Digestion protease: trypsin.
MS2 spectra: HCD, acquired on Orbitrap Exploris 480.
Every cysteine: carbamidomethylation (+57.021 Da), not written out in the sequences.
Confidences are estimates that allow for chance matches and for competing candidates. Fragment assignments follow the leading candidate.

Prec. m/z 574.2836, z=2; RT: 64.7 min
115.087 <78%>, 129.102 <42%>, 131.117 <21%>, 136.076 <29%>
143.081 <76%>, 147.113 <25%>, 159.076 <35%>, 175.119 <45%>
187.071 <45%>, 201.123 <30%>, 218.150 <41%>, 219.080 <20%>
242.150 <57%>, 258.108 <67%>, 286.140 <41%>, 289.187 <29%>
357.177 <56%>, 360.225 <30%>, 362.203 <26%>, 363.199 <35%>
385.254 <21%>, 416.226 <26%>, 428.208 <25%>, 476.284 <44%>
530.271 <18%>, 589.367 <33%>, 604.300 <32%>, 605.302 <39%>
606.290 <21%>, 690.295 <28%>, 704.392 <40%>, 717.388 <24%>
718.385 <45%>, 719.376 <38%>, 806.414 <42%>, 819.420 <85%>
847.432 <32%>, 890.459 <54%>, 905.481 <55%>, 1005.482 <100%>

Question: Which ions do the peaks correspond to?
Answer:
- y1, 175.119
- y3, 363.199
- y4, 476.284
- y5, 589.367
- y6, 704.392
- y7, 819.420
- y8, 890.459
- y9, 1005.482
- b2, 143.081
- b3, 258.108
- a2, 115.087
- int(AD-CO), 159.076
- int(AD), 187.071

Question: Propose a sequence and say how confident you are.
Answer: AADADDLLTSR - confident

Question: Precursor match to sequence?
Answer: Expected m/z 574.2831; deviation +0.8 ppm.

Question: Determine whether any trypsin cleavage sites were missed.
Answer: None.

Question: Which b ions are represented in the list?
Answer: b2 and b3.

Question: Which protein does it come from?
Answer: Histidinol-phosphate aminotransferase (hisC, Q1MB58, Rhizobium johnstonii), residues 314 to 324; it is shared, with other genes numbering 1.